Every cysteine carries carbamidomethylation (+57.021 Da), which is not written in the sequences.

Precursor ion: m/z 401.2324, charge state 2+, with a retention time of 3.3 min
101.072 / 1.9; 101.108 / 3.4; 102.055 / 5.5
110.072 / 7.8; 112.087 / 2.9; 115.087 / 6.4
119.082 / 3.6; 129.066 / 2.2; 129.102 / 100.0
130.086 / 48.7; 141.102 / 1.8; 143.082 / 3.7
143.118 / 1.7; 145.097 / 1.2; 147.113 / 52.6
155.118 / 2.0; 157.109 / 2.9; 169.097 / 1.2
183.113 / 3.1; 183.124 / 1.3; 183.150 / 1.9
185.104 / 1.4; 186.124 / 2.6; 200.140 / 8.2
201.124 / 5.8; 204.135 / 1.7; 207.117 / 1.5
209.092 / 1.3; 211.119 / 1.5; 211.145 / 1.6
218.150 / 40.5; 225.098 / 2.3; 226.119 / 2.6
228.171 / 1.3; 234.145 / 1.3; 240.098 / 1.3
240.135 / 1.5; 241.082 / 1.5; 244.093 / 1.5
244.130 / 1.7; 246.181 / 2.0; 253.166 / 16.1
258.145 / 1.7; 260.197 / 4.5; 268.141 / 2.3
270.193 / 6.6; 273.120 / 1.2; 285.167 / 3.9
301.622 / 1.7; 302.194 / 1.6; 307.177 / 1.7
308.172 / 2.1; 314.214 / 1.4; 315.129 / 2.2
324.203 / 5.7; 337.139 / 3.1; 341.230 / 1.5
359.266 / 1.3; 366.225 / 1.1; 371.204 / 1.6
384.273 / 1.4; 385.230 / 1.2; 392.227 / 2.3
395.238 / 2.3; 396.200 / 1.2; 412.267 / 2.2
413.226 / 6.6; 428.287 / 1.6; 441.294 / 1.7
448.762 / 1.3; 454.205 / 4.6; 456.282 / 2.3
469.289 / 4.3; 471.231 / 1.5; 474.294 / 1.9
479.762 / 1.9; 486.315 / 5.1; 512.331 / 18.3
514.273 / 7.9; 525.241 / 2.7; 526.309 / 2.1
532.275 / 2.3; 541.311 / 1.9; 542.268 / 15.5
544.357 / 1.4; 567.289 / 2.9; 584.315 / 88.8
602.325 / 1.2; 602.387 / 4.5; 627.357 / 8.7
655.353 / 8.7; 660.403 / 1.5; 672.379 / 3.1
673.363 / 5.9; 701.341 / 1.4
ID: IRAAGDAK
Estimated confidence: 99%
Lower-ranked matches: none found
Calculated monoisotopic mass: 800.4505 Da
Matched intensity: 70%
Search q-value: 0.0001
Protein: DNA topoisomerase 1 (Top1, Q04750)
Residues: 96-103
Residues whose order the peaks leave open: I1-R2
Peak assignments:
101.072	int(AG-CO)
101.108	Imm-K
112.087	Imm-R-NH3
115.087	int(AA-CO)
129.066	int(AG)
129.102	y1-H2O
130.086	y1-NH3
143.082	int(AA)
147.113	y1
200.140	y2-H2O
201.124	y2-NH3
218.150	y2
244.093	int(AGD)
253.166	b2-NH3
270.193	b2
315.129	int(AAGD)
324.203	b3-NH3
341.230	b3
384.273	a4
392.227	prec-H2O++
395.238	b4-NH3
412.267	b4
441.294	a5
469.289	b5
532.275	y6
567.289	b6-NH3
584.315	b6
627.357	a7
655.353	b7

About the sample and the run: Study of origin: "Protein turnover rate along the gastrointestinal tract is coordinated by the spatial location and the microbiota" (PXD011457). The sample comes from Mus musculus. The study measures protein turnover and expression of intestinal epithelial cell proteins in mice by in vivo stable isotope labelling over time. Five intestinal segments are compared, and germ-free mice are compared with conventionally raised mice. Recorded for this sample: fraction: SAX fraction pH 11. Digestion protease: trypsin. Ion dissociation was performed by HCD.